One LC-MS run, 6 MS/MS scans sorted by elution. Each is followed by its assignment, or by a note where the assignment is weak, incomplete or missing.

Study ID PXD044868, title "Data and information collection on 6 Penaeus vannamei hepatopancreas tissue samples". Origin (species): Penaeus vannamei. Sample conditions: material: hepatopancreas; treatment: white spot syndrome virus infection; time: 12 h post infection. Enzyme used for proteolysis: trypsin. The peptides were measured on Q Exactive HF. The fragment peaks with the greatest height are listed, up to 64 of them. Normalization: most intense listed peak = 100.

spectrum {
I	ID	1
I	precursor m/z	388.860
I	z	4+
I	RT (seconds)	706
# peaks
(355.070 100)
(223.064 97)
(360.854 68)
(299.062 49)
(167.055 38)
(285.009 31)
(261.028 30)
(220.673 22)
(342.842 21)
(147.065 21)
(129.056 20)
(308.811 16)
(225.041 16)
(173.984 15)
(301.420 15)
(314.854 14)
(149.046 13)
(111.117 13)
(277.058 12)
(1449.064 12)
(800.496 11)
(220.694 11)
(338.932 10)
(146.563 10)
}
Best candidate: none found

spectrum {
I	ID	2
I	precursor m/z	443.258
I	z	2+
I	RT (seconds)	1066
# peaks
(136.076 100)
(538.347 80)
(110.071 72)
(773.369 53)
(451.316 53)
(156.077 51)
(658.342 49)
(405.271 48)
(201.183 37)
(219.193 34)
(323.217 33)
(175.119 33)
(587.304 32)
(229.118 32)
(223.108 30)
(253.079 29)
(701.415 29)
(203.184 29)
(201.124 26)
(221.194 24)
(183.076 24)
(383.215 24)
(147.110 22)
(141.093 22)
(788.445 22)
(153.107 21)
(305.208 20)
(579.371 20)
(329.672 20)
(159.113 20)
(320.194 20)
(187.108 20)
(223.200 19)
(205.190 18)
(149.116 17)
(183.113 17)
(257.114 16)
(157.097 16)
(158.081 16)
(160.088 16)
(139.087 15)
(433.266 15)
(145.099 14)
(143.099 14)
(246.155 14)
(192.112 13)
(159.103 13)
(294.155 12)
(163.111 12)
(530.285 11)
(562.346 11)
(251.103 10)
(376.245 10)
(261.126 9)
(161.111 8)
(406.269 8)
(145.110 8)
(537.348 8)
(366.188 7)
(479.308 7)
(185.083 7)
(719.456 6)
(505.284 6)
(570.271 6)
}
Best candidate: none found

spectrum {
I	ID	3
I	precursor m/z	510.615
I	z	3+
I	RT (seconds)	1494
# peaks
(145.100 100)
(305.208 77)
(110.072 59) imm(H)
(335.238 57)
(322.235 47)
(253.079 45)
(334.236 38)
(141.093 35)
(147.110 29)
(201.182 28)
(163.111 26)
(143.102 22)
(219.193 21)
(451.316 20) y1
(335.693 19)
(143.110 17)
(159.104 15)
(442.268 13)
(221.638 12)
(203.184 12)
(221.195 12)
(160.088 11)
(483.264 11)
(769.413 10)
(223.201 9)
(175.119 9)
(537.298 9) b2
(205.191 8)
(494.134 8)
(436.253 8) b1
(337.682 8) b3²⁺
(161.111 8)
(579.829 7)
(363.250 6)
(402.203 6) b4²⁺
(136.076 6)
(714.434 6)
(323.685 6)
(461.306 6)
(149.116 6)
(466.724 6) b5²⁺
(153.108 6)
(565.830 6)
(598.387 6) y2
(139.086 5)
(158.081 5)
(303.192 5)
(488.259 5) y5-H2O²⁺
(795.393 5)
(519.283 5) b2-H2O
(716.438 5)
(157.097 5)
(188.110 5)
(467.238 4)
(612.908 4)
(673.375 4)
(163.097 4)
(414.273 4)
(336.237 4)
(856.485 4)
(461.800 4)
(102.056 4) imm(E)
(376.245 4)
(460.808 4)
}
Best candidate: [iTRAQ8plex]-MTHEEFK[iTRAQ8plex] [favoured]

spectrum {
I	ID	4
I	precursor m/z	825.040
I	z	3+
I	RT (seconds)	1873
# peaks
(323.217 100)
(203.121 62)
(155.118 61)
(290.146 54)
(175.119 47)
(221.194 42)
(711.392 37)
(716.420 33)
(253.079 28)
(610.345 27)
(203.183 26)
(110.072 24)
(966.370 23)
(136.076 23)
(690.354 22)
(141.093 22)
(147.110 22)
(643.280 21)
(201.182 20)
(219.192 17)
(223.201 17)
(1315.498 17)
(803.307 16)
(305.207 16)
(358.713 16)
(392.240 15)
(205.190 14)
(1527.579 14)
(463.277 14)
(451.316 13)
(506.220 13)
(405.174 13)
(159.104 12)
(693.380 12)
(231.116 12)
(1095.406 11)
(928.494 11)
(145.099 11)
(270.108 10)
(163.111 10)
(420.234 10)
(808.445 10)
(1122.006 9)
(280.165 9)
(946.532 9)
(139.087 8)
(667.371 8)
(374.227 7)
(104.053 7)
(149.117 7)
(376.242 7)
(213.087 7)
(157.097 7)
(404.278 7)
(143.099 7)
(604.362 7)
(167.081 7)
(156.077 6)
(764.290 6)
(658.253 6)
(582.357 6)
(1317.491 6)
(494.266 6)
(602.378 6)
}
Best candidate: none found

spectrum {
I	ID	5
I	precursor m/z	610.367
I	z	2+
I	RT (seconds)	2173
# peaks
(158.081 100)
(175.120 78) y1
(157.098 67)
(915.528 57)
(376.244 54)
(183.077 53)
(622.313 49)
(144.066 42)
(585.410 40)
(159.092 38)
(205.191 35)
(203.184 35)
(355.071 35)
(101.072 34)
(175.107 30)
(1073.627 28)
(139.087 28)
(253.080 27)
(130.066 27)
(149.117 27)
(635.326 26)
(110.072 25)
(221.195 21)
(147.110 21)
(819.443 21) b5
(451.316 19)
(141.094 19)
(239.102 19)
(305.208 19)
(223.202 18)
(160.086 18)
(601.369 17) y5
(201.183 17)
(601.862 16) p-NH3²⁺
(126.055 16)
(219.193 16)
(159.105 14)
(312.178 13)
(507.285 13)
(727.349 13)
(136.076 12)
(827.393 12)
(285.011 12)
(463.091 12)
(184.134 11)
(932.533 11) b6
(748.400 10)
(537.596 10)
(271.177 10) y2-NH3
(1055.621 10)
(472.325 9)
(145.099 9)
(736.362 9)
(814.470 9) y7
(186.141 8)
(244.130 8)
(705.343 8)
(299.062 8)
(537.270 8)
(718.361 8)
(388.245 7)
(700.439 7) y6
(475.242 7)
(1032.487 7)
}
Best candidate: [iTRAQ8plex]-TNVAELLR [probable]
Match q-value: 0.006; Taxon: Penaeus vannamei; Residues the ladder does not order: A4-E5

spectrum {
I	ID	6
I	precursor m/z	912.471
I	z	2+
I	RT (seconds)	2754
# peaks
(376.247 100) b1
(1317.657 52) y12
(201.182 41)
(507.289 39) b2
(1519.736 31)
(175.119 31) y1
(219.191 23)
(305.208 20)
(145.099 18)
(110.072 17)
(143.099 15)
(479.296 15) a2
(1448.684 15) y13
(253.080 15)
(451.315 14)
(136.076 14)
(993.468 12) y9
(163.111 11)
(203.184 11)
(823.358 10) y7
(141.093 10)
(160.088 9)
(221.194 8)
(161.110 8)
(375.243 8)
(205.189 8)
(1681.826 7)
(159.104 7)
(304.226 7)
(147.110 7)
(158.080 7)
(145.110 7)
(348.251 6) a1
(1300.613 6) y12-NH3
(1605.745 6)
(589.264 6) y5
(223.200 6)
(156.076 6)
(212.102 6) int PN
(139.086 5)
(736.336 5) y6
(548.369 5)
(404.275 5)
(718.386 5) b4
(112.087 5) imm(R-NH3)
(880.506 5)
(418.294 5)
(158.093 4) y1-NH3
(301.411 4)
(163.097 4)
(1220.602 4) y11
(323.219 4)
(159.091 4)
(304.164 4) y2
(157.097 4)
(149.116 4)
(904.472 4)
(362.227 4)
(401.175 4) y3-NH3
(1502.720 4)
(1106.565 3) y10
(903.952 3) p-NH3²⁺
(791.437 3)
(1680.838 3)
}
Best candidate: [iTRAQ8plex]-AMPNLGISFGNNER [secure]
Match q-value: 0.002; Taxon: Penaeus vannamei; Residues the ladder does not order: G6-I7, G10-N12